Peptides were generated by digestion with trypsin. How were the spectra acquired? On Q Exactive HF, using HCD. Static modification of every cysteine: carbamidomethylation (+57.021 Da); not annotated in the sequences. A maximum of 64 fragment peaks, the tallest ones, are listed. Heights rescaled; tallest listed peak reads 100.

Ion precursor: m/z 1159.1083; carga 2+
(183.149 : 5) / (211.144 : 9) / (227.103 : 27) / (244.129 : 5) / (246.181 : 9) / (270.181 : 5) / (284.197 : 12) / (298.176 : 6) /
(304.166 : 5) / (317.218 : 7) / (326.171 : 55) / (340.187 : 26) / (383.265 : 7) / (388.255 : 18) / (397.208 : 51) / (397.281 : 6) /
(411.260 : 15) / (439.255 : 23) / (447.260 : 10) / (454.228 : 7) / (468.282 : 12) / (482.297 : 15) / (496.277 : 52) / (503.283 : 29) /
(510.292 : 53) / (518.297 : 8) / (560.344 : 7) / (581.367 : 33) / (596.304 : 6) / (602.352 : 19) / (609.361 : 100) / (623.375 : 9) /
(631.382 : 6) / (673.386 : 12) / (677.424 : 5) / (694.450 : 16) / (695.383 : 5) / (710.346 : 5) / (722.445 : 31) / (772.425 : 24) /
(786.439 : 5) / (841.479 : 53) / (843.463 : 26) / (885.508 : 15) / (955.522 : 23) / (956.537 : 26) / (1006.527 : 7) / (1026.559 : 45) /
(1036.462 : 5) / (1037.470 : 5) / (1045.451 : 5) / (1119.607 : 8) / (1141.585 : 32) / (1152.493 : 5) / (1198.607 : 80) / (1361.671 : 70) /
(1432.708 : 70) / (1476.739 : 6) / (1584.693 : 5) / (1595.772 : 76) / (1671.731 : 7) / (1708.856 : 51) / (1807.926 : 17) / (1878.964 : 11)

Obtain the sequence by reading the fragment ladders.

Precursor at m/z 1159.1083 and 2+, hence neutral mass 2316.202 Da.

y series (read from the C-terminus; start 19.018, water plus a proton):
y2 246.181: +227.163 = maybe K + V; order not shown
y3 317.218: +71.037 = A
y4 388.255: +71.037 = A
y5 503.283: +115.028 = D
y6 602.352: +99.069 = V
y7 673.386: +71.034 = A
y9 841.479: +168.093 = maybe A + P; order not shown
y10 955.522: +114.043 = N
y11 1026.559: +71.037 = A
y12 1141.585: +115.026 = maybe D
y13 1198.607: +57.022 = G
y14 1361.671: +163.064 = Y
y15 1432.708: +71.037 = A
y16 1595.772: +163.064 = Y
y17 1708.856: +113.084 = L/I
y18 1807.926: +99.070 = V
y19 1878.964: +71.038 = A
Subtract the last y ion from the whole peptide (MH+): 438.25 = residues left unassigned

Take a proton (1.007) as the start and read the b series from the N-terminus:
b2 211.144: +210.137 = maybe L/I + P; order not shown
b3 340.187: +129.043 = E
b4 439.255: +99.068 = V
b5 510.292: +71.037 = A
b6 609.361: +99.069 = V
b7 722.445: +113.084 = L/I
b8 885.508: +163.063 = Y
b9 956.537: +71.029 = A
b10 1119.607: +163.070 = Y
b(n) 1476.739: +357.132 = residues left unassigned

Result: [gap 210.137]EVAVLYAYG[gap 115.026]AN[gap 168.093]AVDAA[gap 227.163], incomplete where a mass is shown. L is written for L/I.

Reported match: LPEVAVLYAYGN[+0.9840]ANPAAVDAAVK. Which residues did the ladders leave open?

LP accounts for the 210.137 gap (calc. 210.137).
N[+0.9840] accounts for the 115.026 gap (calc. 115.027).
PA accounts for the 168.093 gap (calc. 168.090).
VK accounts for the 227.163 gap (calc. 227.163).
Total: 2316.200 Da calculated, 2316.202 Da from the precursor.

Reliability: very high
Fragment ions:
  183.15 a2
  211.14 b2
  227.10 int(PE)
  246.18 y2
  270.18 int(VAV)
  284.20 int(AVL)
  317.22 y3
  326.17 int(PEV)
  340.19 b3
  383.27 int(VAVL)
  388.26 y4
  397.21 int(PEVA)
  411.26 a4
  439.26 b4
  447.26 int(AVLY)
  454.23 int(PAAVD)
  482.30 a5
  496.28 int(PEVAV)
  503.28 y5
  510.29 b5
  581.37 a6
  602.35 y6
  609.36 b6
  673.39 y7
  694.45 a7
  722.45 b7
  841.48 y9
  885.51 b8
  955.52 y10
  956.54 b9
  1026.56 y11
  1119.61 b10
  1141.59 y12
  1198.61 y13
  1361.67 y14
  1432.71 y15
  1476.74 b14
  1595.77 y16
  1708.86 y17
  1807.93 y18
  1878.96 y19